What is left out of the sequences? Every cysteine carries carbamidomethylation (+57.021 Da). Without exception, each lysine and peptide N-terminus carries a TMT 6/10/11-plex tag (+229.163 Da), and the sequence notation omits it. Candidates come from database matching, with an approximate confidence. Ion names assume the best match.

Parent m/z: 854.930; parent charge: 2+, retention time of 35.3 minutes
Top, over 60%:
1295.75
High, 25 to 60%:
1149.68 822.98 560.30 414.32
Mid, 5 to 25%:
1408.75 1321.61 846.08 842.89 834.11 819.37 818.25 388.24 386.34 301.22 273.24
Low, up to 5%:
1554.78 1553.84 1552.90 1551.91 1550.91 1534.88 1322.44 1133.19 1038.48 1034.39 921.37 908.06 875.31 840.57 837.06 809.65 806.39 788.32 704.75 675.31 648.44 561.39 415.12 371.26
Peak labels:
388.24: y(3)+ +NVR
560.30: y(5)+ +GD
675.31: y(6)+ +D
788.32: y(7)+ +L
875.31: y(8)+ +S
1038.48: y(9)+ +Y
1295.75: y(11)+ +PC
648.44: y(11)++
1408.75: y(12)+ +I
704.75: y(12)++
301.22: b(1)+ +A
414.32: b(2)+ +I
921.37: b(6)+
1034.39: b(7)+ +L
1149.68: b(8)+ +D
1321.61: b(10)+ +GD
1534.88: b(12)+ +NV
371.26: y(3)-NH3+
273.24: a(1)+
386.34: a(2)+
806.39: a(5)+
846.08: prec-H2O++
415.12: b(2)+ M+1
561.39: y(5)+ M+1
1322.44: b(10)+ M+1
Match: AIPCYSLDGDNVR 99%
Modifications: only the fixed ones; Chemical formula: C70[13C]4H118N19[15N]O24S; Calculated monoisotopic mass: 1707.8453 Da; Backbone bonds with an ion: 9 of 12; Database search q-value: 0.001; Measured neutral mass: 1707.845 Da; Termini: one end was not made by the enzyme; Residues the ladder does not order: P3-C4, G9-D10, N11-V12

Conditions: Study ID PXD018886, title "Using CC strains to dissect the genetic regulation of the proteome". The biological source of the sample is Mus musculus. Liver lysed in urea/EPPS, reduced, alkylated, Lys-C/trypsin digested, TMT11plex labelled with pooled reference channel, basic pH reversed-phase fractionation (12 of 24 fractions), nanoLC on Accucore C18, Orbitrap Fusion Lumos SPS-MS3. Sample details: material: liver; strain: Collaborative Cross inbred strains (mixed); mixed: 10 Collaborative Cross mice of both sexes plus pooled reference channel. Enzyme used for proteolysis: trypsin. The instrument in this experiment was Orbitrap Fusion Lumos; ions were fragmented by CID. Expect fragment mass errors of up to 0.5 m/z.